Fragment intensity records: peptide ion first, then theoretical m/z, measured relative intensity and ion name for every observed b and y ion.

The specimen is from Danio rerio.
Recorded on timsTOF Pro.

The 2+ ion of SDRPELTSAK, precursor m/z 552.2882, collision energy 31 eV
305.182 <59> = y3
359.167 <24> = b3
406.230 <8> = y4
456.220 <12> = b4
519.314 <8> = y5
585.263 <100> = b5
648.356 <9> = y6
698.347 <53> = b6
745.409 <67> = y7
799.394 <59> = b7
886.427 <80> = b8
957.464 <58> = b9

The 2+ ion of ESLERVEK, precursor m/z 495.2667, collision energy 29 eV
217.082 <24> = b2
276.155 <30> = y2
330.166 <10> = b3
375.224 <15> = y3
531.325 <62> = y4
615.310 <63> = b5
660.367 <84> = y5
714.378 <23> = b6
773.452 <100> = y6
843.421 <44> = b7
860.484 <86> = y7

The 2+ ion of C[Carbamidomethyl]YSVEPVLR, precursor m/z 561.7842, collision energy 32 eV
288.203 <18> = y2
324.101 <37> = b2
387.271 <19> = y3
411.133 <63> = b3
484.324 <100> = y4
510.202 <9> = b4
613.367 <50> = y5
639.244 <4> = b5
712.435 <58> = y6
736.297 <19> = b6
799.467 <71> = y7
962.531 <30> = y8

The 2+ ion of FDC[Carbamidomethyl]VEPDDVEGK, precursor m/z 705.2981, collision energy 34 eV
204.134 <22> = y2
263.103 <25> = b2
333.177 <32> = y3
423.133 <54> = b3
432.245 <21> = y4
522.202 <17> = b4
547.272 <26> = y5
651.244 <36> = b5
662.299 <16> = y6
759.352 <100> = y7
888.395 <50> = y8
987.463 <12> = y9
1147.494 <13> = y10
1262.521 <8> = y11

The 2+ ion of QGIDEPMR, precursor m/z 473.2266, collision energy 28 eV
306.159 <38> = y2
403.212 <100> = y3
532.255 <33> = y4
543.241 <5> = b5
640.294 <20> = b6
647.282 <23> = y5
760.366 <8> = y6
817.387 <29> = y7

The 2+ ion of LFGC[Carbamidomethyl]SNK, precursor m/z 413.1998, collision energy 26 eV
261.156 <16> = y2
261.160 <21> = b2
348.188 <11> = y3
478.212 <15> = b4
508.218 <21> = y4
565.240 <100> = y5
565.244 <78> = b5
712.308 <59> = y6

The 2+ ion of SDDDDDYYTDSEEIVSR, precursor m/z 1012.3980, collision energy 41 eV
262.151 <79> = y2
318.093 <14> = b3
361.219 <100> = y3
433.120 <61> = b4
474.303 <40> = y4
548.147 <60> = b5
603.346 <47> = y5
663.174 <61> = b6
732.389 <38> = y6
819.421 <51> = y7
826.237 <15> = b7
934.448 <31> = y8
989.301 <12> = b8
1035.495 <39> = y9
1198.559 <51> = y10
1205.375 <26> = b10
1361.622 <15> = y11